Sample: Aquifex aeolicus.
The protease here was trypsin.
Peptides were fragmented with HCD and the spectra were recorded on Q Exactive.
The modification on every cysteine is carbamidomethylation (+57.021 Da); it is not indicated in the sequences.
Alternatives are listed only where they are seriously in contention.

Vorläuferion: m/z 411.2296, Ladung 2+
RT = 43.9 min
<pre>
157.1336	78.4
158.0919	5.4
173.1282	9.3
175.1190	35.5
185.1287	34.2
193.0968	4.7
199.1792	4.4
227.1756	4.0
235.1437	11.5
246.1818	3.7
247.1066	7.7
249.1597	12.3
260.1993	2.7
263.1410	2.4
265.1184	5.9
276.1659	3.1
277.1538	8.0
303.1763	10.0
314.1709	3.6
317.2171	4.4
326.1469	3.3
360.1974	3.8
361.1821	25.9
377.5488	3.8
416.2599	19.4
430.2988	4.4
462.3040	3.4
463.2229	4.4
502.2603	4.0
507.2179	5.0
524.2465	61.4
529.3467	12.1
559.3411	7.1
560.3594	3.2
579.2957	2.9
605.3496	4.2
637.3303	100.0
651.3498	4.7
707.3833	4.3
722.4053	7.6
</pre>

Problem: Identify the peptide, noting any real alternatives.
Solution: AILYADR
Probability correct: 95%
Alternative assignments: none

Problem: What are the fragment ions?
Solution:
y(5)	637.3303
a(2)	157.1336
y(4)	524.2465
y(1)	175.1190
b(2)	185.1287
y(3)	361.1821
internal LY-CO	249.1597
internal LY	277.1538
y(1)-NH3	158.0919
y(4)-NH3	507.2179
internal IL-CO	199.1792
internal IL	227.1756

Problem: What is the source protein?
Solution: UvrABC system protein B (uvrB, O67708), residues 552 to 558.

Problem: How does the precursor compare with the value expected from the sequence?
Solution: The error is +0.4 ppm relative to the theoretical m/z of 411.2294.